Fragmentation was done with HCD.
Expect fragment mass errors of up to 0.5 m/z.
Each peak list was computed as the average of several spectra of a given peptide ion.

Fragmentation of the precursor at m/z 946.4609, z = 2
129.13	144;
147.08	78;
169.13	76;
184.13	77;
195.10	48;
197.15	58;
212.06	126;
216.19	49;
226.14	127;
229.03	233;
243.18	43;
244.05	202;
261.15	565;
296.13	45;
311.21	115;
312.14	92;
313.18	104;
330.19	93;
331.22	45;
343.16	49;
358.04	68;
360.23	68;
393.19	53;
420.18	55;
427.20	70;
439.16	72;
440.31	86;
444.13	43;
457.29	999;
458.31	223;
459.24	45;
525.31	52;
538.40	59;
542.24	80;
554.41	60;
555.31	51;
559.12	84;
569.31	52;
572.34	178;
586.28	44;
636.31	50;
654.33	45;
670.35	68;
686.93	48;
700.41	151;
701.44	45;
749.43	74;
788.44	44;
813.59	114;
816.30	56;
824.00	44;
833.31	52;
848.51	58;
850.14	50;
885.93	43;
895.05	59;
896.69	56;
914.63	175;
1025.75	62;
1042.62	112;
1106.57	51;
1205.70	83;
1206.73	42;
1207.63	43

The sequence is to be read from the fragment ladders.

The precursor has m/z 946.4609 and charge 2+, which gives a neutral mass of 1890.907 Da.

y series, C-terminal residue first, counted from water plus a proton (19.018):
y1 147.08: +128.06 = K/Q
y2 261.15: +114.07 = N
y3 360.23: +99.08 = V
y4 457.29: +97.06 = P
y5 572.34: +115.05 = D
y6 700.41: +128.07 = K/Q
y7 813.59: +113.18 = L/I
y8 914.63: +101.04 = T
y9 1042.62: +127.99 = K/Q
y10 1205.70: +163.08 = Y
From the end of the y ladder to the whole peptide (MH+): 686.21 = unidentified residues

b ladder from the N-terminus, baseline proton = 1.007:
b2 229.03: +228.02 = a gap that may be D + L/I, or E + V, or M + P, or N + N (this step gives no order)
b3 330.19: +101.16 = T
b4 444.13: +113.94 = N
b5 559.12: +114.99 = D

From b 559.12, y 1205.70 and the neutral mass: 128.10 = K/Q

Together the steps give {228.02}TND(K/Q)Y(K/Q)TL(K/Q)DPVN(K/Q), with each open stretch written as its mass. Leu and Ile weigh the same, so both are written L.

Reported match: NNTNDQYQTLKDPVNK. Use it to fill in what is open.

The gap of 228.02 is NN, calculated 228.086.
Peptide mass: 1890.907 Da (calculated).

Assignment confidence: 0.99
Interpreted peaks: 147.08 -> y1, 261.15 -> y2, 360.23 -> y3, 457.29 -> y4, 572.34 -> y5, 700.41 -> y6, 813.59 -> y7, 914.63 -> y8, 1042.62 -> y9, 1205.70 -> y10, 229.03 -> b2, 330.19 -> b3, 444.13 -> b4, 559.12 -> b5, 129.13 -> y1-H2O, 243.18 -> y2-H2O, 244.05 -> y2-NH3, 343.16 -> y3-NH3, 440.31 -> y4-NH3, 554.41 -> y5-H2O, 212.06 -> b2-NH3, 313.18 -> b3-NH3, 427.20 -> b4-NH3, 542.24 -> b5-NH3, 670.35 -> b6-NH3, 833.31 -> b7-NH3, 458.31 -> y4 M+1, 701.44 -> y6 M+1, 1206.73 -> y10 M+1